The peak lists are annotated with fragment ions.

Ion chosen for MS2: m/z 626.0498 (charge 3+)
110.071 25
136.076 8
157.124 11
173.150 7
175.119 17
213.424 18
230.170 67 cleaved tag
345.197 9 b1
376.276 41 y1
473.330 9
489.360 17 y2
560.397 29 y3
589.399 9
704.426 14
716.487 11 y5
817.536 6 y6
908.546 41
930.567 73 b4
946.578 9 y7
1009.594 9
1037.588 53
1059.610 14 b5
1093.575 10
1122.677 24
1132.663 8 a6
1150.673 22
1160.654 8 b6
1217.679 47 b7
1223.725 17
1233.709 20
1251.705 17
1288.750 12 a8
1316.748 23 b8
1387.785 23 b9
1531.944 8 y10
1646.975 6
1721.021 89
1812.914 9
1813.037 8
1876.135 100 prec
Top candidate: [+229.1629]-DK[+229.1629]LDETGVALK[+229.1629] [99%]
Calculated mass: 1875.1286 Da | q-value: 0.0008 | From protein: DNA topoisomerase 2-beta (TOP2B, Q02880) | Taxon: Homo sapiens

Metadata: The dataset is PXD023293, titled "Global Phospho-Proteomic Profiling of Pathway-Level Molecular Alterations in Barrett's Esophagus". Derived from Homo sapiens. The sample: material: esophageal biopsy; multiplexed: Barrett's esophagus, paired adjacent normal and non-Barrett's control biopsies. The digesting enzyme was trypsin. MS/MS acquired on Q Exactive HF-X. These are deconvoluted peaks, so an ion of higher charge, the precursor included, can appear at its 1+ m/z.